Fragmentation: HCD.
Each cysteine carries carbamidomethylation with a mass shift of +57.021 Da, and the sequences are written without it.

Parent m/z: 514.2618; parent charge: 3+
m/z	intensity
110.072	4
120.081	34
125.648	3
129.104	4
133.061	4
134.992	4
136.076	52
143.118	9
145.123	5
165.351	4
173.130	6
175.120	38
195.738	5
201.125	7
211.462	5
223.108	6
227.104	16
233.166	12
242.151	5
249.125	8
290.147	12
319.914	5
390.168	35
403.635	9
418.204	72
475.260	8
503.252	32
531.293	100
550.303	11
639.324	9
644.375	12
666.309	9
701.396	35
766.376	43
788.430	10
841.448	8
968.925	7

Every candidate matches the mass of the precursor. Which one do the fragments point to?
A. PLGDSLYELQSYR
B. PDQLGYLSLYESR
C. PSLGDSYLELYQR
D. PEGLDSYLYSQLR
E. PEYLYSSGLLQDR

Which one? E, PEYLYSSGLLQDR. Matched fragment ions of the b and y series: 1 for A, 1 for B, 1 for C, 2 for D and 11 for E.

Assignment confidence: 99%
Fragment matches: imm(Y) = 136.076; y1 = 175.120; b2 = 227.104; int LQ = 242.151; y2 = 290.147; b3 = 390.168; y3 = 418.204; a4 = 475.260; b4 = 503.252; y4 = 531.293; y5 = 644.375; b5 = 666.309; y6 = 701.396; y7 = 788.430